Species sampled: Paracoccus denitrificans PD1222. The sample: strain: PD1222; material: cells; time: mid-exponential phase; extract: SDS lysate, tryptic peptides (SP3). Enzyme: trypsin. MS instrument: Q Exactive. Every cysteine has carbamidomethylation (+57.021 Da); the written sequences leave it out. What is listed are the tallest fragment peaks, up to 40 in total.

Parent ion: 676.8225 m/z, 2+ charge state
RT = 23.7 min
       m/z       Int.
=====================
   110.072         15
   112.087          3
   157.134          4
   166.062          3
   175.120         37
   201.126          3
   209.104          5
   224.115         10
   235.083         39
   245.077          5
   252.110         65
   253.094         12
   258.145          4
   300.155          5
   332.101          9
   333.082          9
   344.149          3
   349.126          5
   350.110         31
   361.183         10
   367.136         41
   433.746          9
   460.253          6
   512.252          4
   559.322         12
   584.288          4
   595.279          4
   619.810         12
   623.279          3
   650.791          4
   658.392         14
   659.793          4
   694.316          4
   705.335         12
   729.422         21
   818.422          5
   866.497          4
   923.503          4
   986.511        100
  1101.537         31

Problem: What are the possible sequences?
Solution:
1. NHDPALAEQAMR: confident

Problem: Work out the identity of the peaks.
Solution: y_9 986.51; b_2 252.11; b_3 367.14; b_2-NH3 235.08; y_1 175.12; y_10 1101.54; b_3-NH3 350.11; imm(H) 110.07; int. HD 253.09; y_6 705.34; a_2 224.12; y_7 818.42; b_3-H2O 349.13; imm(R-NH3) 112.09
Likely interfering peptide: LADEGHAVVVADR/2 at m/z 676.35, with b_3 300.16; y_3 361.18; y_4 460.25; y_5 559.32; b_6 623.28; y_6 658.39; b_7 694.32; y_7 729.42; y_9 923.50